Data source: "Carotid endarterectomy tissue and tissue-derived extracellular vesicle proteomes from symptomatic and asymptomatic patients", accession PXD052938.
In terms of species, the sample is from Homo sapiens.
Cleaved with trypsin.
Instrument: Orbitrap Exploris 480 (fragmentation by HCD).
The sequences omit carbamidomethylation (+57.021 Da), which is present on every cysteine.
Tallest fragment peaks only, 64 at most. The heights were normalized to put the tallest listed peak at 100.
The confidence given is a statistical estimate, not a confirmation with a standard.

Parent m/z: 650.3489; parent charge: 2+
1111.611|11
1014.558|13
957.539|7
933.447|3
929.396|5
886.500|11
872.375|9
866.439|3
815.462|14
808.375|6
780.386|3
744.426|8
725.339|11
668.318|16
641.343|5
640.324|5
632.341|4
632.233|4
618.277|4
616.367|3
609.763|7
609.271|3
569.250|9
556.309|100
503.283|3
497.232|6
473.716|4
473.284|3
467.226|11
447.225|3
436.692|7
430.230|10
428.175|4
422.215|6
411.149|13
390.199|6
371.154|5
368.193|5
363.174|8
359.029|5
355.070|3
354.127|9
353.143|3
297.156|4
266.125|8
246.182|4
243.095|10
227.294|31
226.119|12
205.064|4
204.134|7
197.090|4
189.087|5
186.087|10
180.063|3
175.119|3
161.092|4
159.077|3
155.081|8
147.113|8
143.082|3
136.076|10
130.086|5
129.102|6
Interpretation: STPGAAAQIQEVK (0.99)
Formula: C55H94N16O20
Share of listed intensity explained: 48%
Cleavages seen: 10 of 12
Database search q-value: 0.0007
Protein match: Band 3 anion transport protein (SLC4A1, P02730)
Protein's organism: Homo sapiens
Precursor neutral mass: 1298.683 Da
Specificity: one end was not made by the enzyme
Fragment assignments:
1111.611|11 (y11)
1014.558|13 (y10)
957.539|7 (y9)
933.447|3 (n/a)
929.396|5 (n/a)
886.500|11 (y8)
872.375|9 (n/a)
866.439|3 (n/a)
815.462|14 (y7)
808.375|6 (n/a)
780.386|3 (b9-NH3)
744.426|8 (y6)
725.339|11 (n/a)
668.318|16 (n/a)
641.343|5 (p-H2O++)
640.324|5 (n/a)
632.341|4 (n/a)
632.233|4 (n/a)
618.277|4 (n/a)
616.367|3 (y5)
609.763|7 (n/a)
609.271|3 (n/a)
569.250|9 (n/a)
556.309|100 (y11++)
503.283|3 (y4)
497.232|6 (n/a)
473.716|4 (n/a)
473.284|3 (n/a)
467.226|11 (b6-H2O)
447.225|3 (n/a)
436.692|7 (n/a)
430.230|10 (n/a)
428.175|4 (n/a)
422.215|6 (n/a)
411.149|13 (n/a)
390.199|6 (n/a)
371.154|5 (n/a)
368.193|5 (int PGAAA)
363.174|8 (n/a)
359.029|5 (n/a)
355.070|3 (n/a)
354.127|9 (n/a)
353.143|3 (n/a)
297.156|4 (int PGAA)
266.125|8 (n/a)
246.182|4 (y2)
243.095|10 (n/a)
227.294|31 (n/a)
226.119|12 (int PGA)
205.064|4 (n/a)
204.134|7 (n/a)
197.090|4 (n/a)
189.087|5 (b2)
186.087|10 (n/a)
180.063|3 (n/a)
175.119|3 (n/a)
161.092|4 (a2)
159.077|3 (n/a)
155.081|8 (int PG)
147.113|8 (y1)
143.082|3 (int AA)
136.076|10 (n/a)
130.086|5 (y1-NH3)
129.102|6 (y1-H2O)